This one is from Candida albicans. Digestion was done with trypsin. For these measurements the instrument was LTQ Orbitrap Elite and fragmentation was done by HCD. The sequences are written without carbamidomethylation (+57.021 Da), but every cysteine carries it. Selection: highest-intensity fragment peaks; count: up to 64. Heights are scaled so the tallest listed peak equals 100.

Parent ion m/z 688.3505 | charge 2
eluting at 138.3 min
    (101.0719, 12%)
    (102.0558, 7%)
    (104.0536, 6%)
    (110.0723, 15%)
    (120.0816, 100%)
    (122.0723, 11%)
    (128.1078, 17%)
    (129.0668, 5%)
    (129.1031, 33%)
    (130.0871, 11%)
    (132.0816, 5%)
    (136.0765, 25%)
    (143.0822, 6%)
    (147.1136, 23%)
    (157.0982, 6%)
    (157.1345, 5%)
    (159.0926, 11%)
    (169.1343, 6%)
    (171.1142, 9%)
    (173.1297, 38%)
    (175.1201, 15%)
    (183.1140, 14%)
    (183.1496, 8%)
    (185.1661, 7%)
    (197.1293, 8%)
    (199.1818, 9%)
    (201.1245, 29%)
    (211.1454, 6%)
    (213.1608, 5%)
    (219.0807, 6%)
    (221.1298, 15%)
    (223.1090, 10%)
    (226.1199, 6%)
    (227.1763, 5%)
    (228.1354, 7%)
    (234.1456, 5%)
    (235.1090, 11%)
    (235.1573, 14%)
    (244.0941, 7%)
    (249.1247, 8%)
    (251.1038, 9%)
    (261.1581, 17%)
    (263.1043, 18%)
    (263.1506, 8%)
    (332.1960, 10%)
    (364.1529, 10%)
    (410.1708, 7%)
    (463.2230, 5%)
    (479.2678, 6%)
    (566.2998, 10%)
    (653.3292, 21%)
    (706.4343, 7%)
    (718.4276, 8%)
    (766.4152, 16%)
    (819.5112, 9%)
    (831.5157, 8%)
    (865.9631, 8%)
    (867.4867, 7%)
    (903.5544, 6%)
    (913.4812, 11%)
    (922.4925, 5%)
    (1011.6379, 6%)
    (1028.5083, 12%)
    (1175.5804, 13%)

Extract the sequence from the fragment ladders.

Precursor m/z = 688.3505, charge = 2+, neutral mass = 1374.686 Da.

The y series is read from the C-terminus and starts from water plus a proton (19.018):
y1 147.1136: +128.0958 = K
y2 261.1581: +114.0445 = N
y3 332.1960: +71.0379 = A
y4 479.2678: +147.0718 = F
y5 566.2998: +87.0320 = S
y6 653.3292: +87.0294 = S
y7 766.4152: +113.0860 = L/I
y8 913.4812: +147.0660 = F
y9 1028.5083: +115.0271 = D
y10 1175.5804: +147.0721 = F
From: last y ion; to: whole peptide (MH+); difference: 200.11 = perhaps L/I + S, or T + V (order unknown)

Reading the b ions from the N-terminus, with a proton (1.007) as the start:
b2 201.1245: +200.1172 = perhaps L/I + S, or T + V (order unknown)
b4 463.2230: +262.0985 = perhaps D + F, or M + M (order unknown)

Together the steps give <200.1172>FDFLSSFANK, with each open stretch written as its mass. Read L as L or I.

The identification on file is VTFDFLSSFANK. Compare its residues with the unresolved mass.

200.1172 Da is VT, whose residues add up to 200.116.
The peptide's calculated mass is 1374.682 Da.

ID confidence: 99%
Assigned peaks: 120.0816 immonium F; 129.1031 y1-H2O; 130.0871 y1-NH3; 147.1136 y1; 173.1297 a2; 183.1140 b2-H2O; 201.1245 b2; 221.1298 int TF-CO; 235.1090 int SF; 249.1247 int TF; 261.1581 y2; 263.1043 int FD; 332.1960 y3; 364.1529 int TFD; 410.1708 int FDF; 463.2230 b4; 479.2678 y4; 566.2998 y5; 653.3292 y6; 766.4152 y7; 913.4812 y8; 1028.5083 y9; 1175.5804 y10